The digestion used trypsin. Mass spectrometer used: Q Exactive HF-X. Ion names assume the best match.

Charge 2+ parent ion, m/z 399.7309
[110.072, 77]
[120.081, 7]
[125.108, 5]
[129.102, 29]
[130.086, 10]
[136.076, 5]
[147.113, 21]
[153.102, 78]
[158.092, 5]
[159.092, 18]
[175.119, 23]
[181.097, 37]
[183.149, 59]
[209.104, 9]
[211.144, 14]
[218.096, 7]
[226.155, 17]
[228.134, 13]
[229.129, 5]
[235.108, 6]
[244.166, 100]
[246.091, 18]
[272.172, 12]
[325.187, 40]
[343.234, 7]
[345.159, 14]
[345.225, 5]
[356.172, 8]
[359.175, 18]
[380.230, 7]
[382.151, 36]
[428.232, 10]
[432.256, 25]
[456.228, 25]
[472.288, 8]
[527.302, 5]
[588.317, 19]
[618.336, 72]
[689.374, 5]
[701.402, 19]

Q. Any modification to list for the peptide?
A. No modification to report.

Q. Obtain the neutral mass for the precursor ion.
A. A neutral mass of 797.447 Da follows from (m/z − 1.00728) × 2.

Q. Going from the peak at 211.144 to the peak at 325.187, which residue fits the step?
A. The spacing comes out at 114.043. That corresponds to asparagine (N), residue mass 114.043.

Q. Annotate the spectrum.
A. y1 at 147.113, y2 at 244.166, y3 at 343.234, y5 at 588.317, y6 at 701.402, b2 at 211.144, b3 at 325.187, b4 at 456.228, y1-H2O at 129.102, y1-NH3 at 130.086, y2-H2O at 226.155, y4-NH3++ at 229.129, a2 at 183.149, a4 at 428.232, internal NMV at 345.159, internal LNM at 359.175

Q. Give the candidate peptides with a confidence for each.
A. PLNMVPK
Confidence: 0.99

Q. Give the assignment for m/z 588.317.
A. m/z 588.317 is identified as y5, representing the last 5 residues (NMVPK), charge 1+.

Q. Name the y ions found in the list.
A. y1, y2, y3, y5 and y6.

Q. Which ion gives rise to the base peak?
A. The peak at m/z 244.166 belongs to y2, i.e. the last 2 residues (PK), charge 1+.

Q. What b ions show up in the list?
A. b2, b3 and b4.